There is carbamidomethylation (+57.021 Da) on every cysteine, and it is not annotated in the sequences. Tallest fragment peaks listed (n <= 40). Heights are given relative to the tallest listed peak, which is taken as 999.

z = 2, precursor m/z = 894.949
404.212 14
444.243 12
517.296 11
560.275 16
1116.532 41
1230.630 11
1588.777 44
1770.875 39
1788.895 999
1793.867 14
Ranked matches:
* SLKDDPSQSTNVLGEAK	0.90
Chemical formula: C74H125N21O30; Share of listed intensity explained: 91%; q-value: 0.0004; Observed mass: 1787.883 Da; Cleavage: one end was not made by the enzyme; Residues whose order the peaks leave open: S1-L2, K3-D4, P6-V12, G14-K17
Labelled peaks:
404.212 14 y4
444.243 12 b4
517.296 11 y5
560.275 16 unknown
1116.532 41 unknown
1230.630 11 y12
1588.777 44 y15
1770.875 39 unknown
1788.895 999 precursor
1793.867 14 unknown

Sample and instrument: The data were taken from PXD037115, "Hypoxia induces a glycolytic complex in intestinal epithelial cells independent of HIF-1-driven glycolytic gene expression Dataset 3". Taxon: Homo sapiens. Recorded for this sample: strain: Caco-2; material: cells. Digest: trypsin. The instrument in this experiment was Q Exactive. Processing: isotope clusters collapsed and converted to charge 1; other peaks left as measured.